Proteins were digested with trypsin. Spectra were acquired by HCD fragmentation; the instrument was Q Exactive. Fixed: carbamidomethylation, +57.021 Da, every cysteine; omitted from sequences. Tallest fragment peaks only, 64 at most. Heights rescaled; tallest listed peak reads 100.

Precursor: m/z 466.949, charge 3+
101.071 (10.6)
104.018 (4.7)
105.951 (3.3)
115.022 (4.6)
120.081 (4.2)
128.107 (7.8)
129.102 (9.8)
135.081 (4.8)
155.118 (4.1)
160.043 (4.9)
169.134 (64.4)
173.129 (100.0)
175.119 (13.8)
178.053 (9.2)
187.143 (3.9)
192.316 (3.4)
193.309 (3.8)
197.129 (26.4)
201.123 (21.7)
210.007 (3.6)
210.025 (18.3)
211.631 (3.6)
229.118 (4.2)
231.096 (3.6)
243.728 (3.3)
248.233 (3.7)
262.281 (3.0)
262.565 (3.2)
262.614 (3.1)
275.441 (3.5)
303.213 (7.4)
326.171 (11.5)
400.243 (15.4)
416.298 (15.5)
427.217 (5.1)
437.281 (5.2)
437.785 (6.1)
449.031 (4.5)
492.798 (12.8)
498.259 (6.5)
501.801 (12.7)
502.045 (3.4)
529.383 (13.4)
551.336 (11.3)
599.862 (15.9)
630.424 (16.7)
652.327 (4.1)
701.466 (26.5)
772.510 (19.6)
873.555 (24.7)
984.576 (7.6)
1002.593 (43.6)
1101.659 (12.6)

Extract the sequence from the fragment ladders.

A precursor at m/z 466.949 with charge 3+ means a neutral mass of 1397.825 Da.

The y series is read from the C-terminus and starts from water plus a proton (19.018):
y1 175.119: +156.101 = R
y2 303.213: +128.094 = K
y3 416.298: +113.085 = L/I
y4 529.383: +113.085 = L/I
y5 630.424: +101.041 = T
y6 701.466: +71.042 = A
y7 772.510: +71.044 = A
y8 873.555: +101.045 = T
y9 1002.593: +129.038 = E
y10 1101.659: +99.066 = V
MH+ minus the last y ion: 297.17 = a stretch of undetermined residues

That gives <297.17>VETAATLLKR; these steps do not settle the rest. I and L are not distinguished.

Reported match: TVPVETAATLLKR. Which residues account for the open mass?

297.17: TVP, 297.169 by calculation
Total: 1397.824 Da calculated, 1397.825 Da from the precursor.

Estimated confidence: 0.99
Annotation:
int. VP-28 169.134
a2 173.129
y1 175.119
int. VP 197.129
b2 201.123
int. VE 229.118
int. ET 231.096
y2 303.213
int. PVE 326.171
y11^3 400.243
y3 416.298
int. PVET 427.217
y8^2 437.281
y9-18^2 492.798
int. PVETA 498.259
y9^2 501.801
y4 529.383
y10^2 551.336
y11^2 599.862
y5 630.424
y6 701.466
y7 772.510
y8 873.555
y9-18 984.576
y9 1002.593
y10 1101.659